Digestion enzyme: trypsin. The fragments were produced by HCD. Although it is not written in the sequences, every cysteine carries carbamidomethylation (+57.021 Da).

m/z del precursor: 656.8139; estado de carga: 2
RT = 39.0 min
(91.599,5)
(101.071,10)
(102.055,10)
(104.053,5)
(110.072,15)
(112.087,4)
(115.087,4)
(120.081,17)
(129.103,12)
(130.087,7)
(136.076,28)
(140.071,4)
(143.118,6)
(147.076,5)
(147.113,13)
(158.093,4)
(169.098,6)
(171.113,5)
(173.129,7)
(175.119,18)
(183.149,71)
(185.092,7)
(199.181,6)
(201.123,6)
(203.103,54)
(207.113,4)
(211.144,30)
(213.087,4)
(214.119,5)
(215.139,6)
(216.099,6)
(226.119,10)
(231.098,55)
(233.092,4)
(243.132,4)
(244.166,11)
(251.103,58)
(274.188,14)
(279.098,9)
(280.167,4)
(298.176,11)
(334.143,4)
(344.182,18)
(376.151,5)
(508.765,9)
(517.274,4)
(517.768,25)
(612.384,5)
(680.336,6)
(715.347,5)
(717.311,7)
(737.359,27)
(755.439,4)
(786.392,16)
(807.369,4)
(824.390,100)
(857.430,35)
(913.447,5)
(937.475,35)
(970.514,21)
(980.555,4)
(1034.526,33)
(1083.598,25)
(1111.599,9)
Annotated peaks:
mz,ion
175.12,y1
274.19,y2
517.27,y4
680.34,y5
737.36,y6
824.39,y7
937.48,y8
1034.53,y9
517.77,y9²⁺
279.10,b2
376.15,b3
158.09,y1-NH3
807.37,y7-NH3
508.77,y9-H2O²⁺
251.10,a2
280.17,PLS-H2O internal
298.18,PLS internal
102.06,immonium E
112.09,immonium R-NH3
136.08,immonium Y
Peptide matches:
1. DYPLSGYNEVR, 99%
Theoretical neutral mass: 1311.6095 Da
Precursor mass error: +2.8 ppm
Matched intensity: 42%
Cleavages seen: 8 of 10
Precursor neutral mass: 1311.613 Da
Residues the ladder does not order: D1-Y2, N8-E9